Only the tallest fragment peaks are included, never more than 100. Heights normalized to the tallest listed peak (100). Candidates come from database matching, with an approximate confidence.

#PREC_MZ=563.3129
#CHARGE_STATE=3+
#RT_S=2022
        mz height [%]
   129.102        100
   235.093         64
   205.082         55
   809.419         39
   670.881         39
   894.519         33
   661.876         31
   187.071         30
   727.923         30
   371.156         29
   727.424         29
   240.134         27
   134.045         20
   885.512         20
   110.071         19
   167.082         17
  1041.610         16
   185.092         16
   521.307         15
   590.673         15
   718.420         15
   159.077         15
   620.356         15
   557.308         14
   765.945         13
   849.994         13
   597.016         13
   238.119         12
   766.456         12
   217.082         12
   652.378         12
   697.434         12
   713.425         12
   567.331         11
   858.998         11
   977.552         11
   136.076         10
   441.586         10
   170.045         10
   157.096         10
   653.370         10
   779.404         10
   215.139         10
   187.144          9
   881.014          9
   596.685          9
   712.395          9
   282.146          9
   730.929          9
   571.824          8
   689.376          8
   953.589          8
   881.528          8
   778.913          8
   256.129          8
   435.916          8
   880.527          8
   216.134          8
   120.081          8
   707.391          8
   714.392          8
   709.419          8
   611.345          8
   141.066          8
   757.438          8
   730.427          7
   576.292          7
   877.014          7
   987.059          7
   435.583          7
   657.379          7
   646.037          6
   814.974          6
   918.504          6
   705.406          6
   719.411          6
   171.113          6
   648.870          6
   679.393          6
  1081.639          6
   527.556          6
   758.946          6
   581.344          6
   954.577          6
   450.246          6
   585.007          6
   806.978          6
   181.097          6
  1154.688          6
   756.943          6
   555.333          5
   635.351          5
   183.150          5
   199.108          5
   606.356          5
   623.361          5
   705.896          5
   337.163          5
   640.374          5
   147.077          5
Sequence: KRLGIEKTDPTTLTD (0.90)
Mods: none
Chemical formula: C72H126N20O26
Monoisotopic mass: 1686.9152 Da
Error: +1.0 ppm
Matched intensity: 24%
Backbone bonds with an ion: 6 of 14
Organism: Homo sapiens
Peaks accounted for: 134.045: y1; 217.082: y2-18; 235.093: y2; 521.307: b9^2+; 557.308: parent-18^3+; 611.345: b11-18^2+; 620.356: b11^2+; 661.876: b12-18^2+; 670.881: b12^2+; 697.434: b6; 718.420: b13-18^2+; 727.424: b13^2+; 727.923: b13^2+ 13C; 1041.610: b9

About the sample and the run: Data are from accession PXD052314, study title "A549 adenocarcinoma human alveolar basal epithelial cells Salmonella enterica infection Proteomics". Species in the dataset: Escherichia coli and Homo sapiens. The sample: strain: A549; material: cells. No protease step here; the peptides were measured undigested. Acquisition: HCD on Orbitrap Exploris 480.